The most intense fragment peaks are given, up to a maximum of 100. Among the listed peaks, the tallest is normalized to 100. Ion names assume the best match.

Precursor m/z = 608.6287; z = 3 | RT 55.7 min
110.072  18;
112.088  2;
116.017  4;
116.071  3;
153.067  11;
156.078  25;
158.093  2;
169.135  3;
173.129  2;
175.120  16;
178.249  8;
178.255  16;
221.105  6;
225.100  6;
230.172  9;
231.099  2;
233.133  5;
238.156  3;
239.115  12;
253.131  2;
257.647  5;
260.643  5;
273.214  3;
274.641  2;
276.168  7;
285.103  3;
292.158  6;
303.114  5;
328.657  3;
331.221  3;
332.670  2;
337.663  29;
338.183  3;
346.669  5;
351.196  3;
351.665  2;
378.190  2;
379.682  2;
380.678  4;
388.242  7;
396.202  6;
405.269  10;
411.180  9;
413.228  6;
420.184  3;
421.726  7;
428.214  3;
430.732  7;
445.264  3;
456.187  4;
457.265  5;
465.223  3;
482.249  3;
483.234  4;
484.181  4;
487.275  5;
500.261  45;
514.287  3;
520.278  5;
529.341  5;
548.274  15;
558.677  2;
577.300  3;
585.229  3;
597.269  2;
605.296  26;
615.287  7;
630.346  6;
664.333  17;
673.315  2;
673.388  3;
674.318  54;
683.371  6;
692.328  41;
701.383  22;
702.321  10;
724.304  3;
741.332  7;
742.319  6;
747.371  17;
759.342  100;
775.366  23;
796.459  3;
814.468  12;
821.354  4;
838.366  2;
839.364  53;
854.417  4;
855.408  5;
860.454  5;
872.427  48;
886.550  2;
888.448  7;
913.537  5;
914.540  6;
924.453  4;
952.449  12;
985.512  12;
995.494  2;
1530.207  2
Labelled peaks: 175.12 = y1 +R, 276.17 = y2 +T, 413.23 = y3 +H, 500.26 = y4 +S, 615.29 = y5 +D, 702.32 = y6 +S, 351.67 = y6(2+), 759.34 = y7 +G, 872.43 = y8 +L, 985.51 = y9 +I, 331.22 = b1 +(tmt)-T, 388.24 = b2 +G, 548.27 = b3 +C(cam), 605.30 = b4 +G, 692.33 = b5 +S, 839.36 = b6 +M(ox), 952.45 = b7 +I, 158.09 = y1-NH3, 396.20 = y3-NH3, 482.25 = y4-H2O, 483.23 = y4-NH3, 741.33 = y7-H2O, 742.32 = y7-NH3, 854.42 = y8-H2O, 855.41 = y8-NH3, 674.32 = b5-H2O, 775.37 = b6-CH4SO, 821.35 = b6-H2O, 888.45 = b7-CH4SO, 520.28 = a3, 577.30 = a4, 664.33 = a5, 924.45 = a7, 221.11 = int HT-H2O, 225.10 = int SH, 239.12 = int HT, 110.07 = imm. H, 112.09 = imm. R-NH3, 230.17 = tag ion
Putative peptide: (tmt)-TGC(cam)GSM(ox)ILGSDSHTR
Estimated confidence: 99%
Modifications: a TMT 6/10/11-plex tag on the N-terminus, carbamidomethylation on C3 and oxidation on M6; Elemental formula: C69[13C]4H123N22[15N]O27S2; Mass error: +7.6 ppm; Bond coverage: 14 of 14; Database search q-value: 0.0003; Organism: Desulfitobacterium hafniense; Order taken from the database: none

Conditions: Taxon: Desulfitobacterium hafniense DCB-2. Conditions of this sample: strain: DCB-2; material: cells; extract: OFF-Gel peptide fraction; fraction: 10. The proteins had been digested by trypsin. Measured on Orbitrap Fusion Lumos (HCD).